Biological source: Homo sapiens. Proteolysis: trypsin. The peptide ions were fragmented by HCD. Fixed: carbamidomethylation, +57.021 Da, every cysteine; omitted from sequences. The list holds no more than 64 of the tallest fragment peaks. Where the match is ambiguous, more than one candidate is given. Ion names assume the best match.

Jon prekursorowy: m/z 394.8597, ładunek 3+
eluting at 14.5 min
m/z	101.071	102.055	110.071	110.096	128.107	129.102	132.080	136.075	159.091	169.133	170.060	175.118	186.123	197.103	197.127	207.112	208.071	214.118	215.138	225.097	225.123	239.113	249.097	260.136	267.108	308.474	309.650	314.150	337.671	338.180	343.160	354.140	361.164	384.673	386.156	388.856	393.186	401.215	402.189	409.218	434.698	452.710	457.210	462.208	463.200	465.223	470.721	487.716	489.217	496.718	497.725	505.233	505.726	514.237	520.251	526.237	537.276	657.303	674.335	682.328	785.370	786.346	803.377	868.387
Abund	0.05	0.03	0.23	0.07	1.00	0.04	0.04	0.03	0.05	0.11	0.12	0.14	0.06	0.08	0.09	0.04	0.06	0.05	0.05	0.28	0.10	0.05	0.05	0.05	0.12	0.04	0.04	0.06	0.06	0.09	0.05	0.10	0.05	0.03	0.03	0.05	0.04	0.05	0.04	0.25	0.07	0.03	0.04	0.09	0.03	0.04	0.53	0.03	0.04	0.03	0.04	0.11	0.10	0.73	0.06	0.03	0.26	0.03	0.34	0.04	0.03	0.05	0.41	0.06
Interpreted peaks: 128.107 a1; 514.237 y8++; 470.721 y7++; 803.377 y6; 674.335 y5; 225.097 internal SH; 537.276 y4; 409.218 y3; 110.071 imm. H; 175.118 y1; 267.108 internal HE; 505.233 y8-H2O++; 354.140 internal SHE; 505.726 y8-NH3++; 225.123 b2-H2O; 462.208 y7-NH3++; 338.180 y2; 197.103 internal SH-CO; 314.150 y7+++; 337.671 y5++; 520.251 y4-NH3; 215.138 a2; 239.113 internal HE-CO; 249.097 internal HE-H2O; 388.856 p-H2O+++; 786.346 y6-NH3; 101.071 imm. Q; 343.160 y8+++; 393.186 y6-H2O++; 402.189 y6++; 102.055 imm. E; 136.075 imm. Y; 657.303 y5-NH3; 785.370 y6-H2O
Match: (+42.01)-LSHEHQAYR
Confidence in the match: very strong
Lower-ranked matches: none found
Mods: acetylation on the N-terminus; Theoretical neutral mass: 1181.5578 Da; Explained intensity: 80%; Protein match: Bis(5'-nucleosyl)-tetraphosphatase [asymmetrical] (NUDT2, P50583); Organism: Homo sapiens; Neutral mass: 1181.557 Da